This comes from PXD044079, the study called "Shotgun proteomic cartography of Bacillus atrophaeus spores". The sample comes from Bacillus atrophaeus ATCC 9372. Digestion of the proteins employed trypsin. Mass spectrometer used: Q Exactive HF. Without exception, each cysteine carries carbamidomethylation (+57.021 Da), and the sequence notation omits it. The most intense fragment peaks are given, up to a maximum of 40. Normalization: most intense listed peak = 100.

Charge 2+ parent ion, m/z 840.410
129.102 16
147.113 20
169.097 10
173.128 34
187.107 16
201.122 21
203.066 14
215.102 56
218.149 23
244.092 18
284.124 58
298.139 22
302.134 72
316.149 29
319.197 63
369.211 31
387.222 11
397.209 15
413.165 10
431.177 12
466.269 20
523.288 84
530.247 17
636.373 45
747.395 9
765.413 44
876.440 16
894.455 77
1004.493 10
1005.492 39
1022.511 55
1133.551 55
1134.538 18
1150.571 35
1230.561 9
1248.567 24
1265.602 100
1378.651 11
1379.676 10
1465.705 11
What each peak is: y(1)-H2O = 129.102 | y(1) = 147.113 | a(2) = 187.107 | y(2)-NH3 = 201.122 | internal DS = 203.066 | b(2) = 215.102 | y(2) = 218.149 | internal DQ = 244.092 | b(3)-H2O = 284.124 | internal DSL-H2O = 298.139 | b(3) = 302.134 | internal DSL = 316.149 | y(3) = 319.197 | b(4)-H2O = 397.209 | internal DSLD = 431.177 | y(4) = 466.269 | y(5) = 523.288 | b(5) = 530.247 | y(6) = 636.373 | y(7)-H2O = 747.395 | y(7) = 765.413 | y(8)-H2O = 876.440 | y(8) = 894.455 | y(9)-H2O = 1004.493 | y(9)-NH3 = 1005.492 | y(9) = 1022.511 | y(10)-NH3 = 1133.551 | y(10) = 1150.571 | y(11)-NH3 = 1248.567 | y(11) = 1265.602 | y(13) = 1465.705
Putative IDs:
1. VDSLDQQEELGFTAK, probability 0.99
Formula: C72H114N18O28
Share of listed intensity explained: 88%
Cleavages seen: 13 of 14
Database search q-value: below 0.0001
Source protein: DNA ligase (ligA, A0ABN3Z7M8)
Protein positions: 287-301
Neutral mass: 1678.805 Da